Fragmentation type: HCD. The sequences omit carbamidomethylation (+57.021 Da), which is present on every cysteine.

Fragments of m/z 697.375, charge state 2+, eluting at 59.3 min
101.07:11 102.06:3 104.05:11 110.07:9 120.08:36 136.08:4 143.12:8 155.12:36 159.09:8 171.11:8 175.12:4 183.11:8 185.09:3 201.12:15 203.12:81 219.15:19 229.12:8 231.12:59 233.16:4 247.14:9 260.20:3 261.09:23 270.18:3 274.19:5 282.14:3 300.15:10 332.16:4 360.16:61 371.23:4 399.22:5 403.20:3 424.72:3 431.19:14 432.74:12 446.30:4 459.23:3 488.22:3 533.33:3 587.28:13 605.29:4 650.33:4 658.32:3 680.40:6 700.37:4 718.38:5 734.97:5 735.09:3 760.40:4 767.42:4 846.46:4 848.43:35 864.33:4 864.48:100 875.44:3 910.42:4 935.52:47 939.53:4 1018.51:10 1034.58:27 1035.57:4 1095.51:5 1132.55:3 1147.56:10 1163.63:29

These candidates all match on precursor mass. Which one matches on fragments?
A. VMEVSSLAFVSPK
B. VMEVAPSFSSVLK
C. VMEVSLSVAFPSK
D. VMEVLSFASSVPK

Candidate B: VMEVAPSFSSVLK.

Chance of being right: 99%
Annotation: 102.06: imm(E) | 104.05: imm(M) | 120.08: imm(F) | 143.12: internal VA-CO | 171.11: internal VA | 185.09: internal PS | 201.12: internal EV-CO | 203.12: a2+ | 229.12: internal EV | 231.12: b2+ | 260.20: y2+ | 261.09: internal ME | 282.14: internal EVA-H2O | 300.15: internal EVA | 332.16: a3+ | 360.16: b3+ | 403.20: internal APSF | 432.74: y8++ | 446.30: y4+ | 459.23: b4+ | 533.33: y5+ | 605.29: internal PSFSSV | 680.40: y6+ | 767.42: y7+ | 846.46: y8-H2O+ | 864.48: y8+ | 935.52: y9+ | 1034.58: y10+ | 1163.63: y11+